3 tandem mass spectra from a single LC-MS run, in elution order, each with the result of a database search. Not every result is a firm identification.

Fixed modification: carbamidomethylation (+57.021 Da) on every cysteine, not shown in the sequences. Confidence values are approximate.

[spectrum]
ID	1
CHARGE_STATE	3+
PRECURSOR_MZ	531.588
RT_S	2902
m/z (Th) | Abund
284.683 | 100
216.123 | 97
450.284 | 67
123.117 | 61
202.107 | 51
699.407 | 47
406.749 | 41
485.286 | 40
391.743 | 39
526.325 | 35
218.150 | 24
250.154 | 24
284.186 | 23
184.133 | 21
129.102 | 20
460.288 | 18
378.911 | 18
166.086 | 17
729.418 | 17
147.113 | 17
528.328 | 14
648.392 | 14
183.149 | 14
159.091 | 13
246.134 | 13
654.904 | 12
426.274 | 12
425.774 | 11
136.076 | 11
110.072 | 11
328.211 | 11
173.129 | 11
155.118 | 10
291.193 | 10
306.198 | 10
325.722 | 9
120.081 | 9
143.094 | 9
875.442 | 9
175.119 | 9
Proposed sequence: VMDLM[Oxidation]VHM[Oxidation]ATVDAK
Match probability: 40%
Could also be: VM[Oxidation]DLMVHM[Oxidation]ATVDAK (prob. 15%); VM[Oxidation]DLM[Oxidation]VHMATVDAK (prob. 5%)
Fragment annotation, taking the likeliest candidate:
* 218.150 = y2
* 129.102 = y1-18
* 147.113 = y1
* 110.072 = Imm-H

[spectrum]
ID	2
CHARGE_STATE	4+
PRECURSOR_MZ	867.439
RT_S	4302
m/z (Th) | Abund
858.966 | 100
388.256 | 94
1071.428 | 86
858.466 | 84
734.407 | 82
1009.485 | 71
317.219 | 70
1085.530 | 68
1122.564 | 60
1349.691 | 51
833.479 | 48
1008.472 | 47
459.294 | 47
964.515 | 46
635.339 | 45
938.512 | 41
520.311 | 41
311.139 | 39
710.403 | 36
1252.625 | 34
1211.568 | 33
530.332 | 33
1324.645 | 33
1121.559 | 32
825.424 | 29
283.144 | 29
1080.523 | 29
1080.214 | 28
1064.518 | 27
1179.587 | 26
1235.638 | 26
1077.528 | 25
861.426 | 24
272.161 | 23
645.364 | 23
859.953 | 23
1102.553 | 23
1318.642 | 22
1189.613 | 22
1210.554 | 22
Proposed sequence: VINDNFGIKEALMTTVHAM[Oxidation]TATQMVVDGTSKK
Match probability: 30%
Could also be: VINDNFGIKEALM[Oxidation]TTVHAMTATQMVVDGTSKK (prob. 30%)
Fragment annotation, taking the likeliest candidate:
* 734.407 = y7
* 1085.530 = y30^3
* 833.479 = y8
* 964.515 = y9
* 635.339 = y6
* 520.311 = y5
* 1179.587 = b22-17^2

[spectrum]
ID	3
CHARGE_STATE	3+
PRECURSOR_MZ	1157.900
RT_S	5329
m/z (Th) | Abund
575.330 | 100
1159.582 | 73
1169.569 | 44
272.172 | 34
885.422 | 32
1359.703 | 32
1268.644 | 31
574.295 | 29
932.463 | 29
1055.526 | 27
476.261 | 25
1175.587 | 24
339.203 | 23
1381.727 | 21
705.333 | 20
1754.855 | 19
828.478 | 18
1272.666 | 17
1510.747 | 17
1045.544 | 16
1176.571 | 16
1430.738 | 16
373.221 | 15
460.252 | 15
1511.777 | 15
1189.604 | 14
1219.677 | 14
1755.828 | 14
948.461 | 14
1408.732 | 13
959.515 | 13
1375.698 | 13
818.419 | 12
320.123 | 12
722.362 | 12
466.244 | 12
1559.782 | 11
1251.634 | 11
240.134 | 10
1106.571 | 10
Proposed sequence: HVPAAVPGVMFLSGGM[Oxidation]SEEEASINLNLMNSTPR
Match probability: 99%
Molecular formula: C148H239N41O49S3
Fragment annotation:
* 575.330 = b6
* 1159.582 = y10
* 272.172 = y2
* 1359.703 = y12
* 574.295 = y5
* 932.463 = y8
* 476.261 = b5
* 339.203 = internal VPAA
* 705.333 = y6
* 828.478 = b9
* 1272.666 = y11
* 1045.544 = y9
* 1430.738 = y13
* 373.221 = y3
* 460.252 = y4
* 1219.677 = b12
* 959.515 = b10
* 818.419 = y7
* 1559.782 = y14
* 240.134 = internal PAA
* 1106.571 = b11

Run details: Species sampled: Ectocarpus siliculosus. Conditions of this sample: strain: Ec32; material: histones from isolated nuclei; extract: acid-extracted histones, SDS-PAGE gel band, protease digest. Enzyme used for proteolysis: trypsin. MS instrument: Q Exactive HF-X | fragmentation: HCD.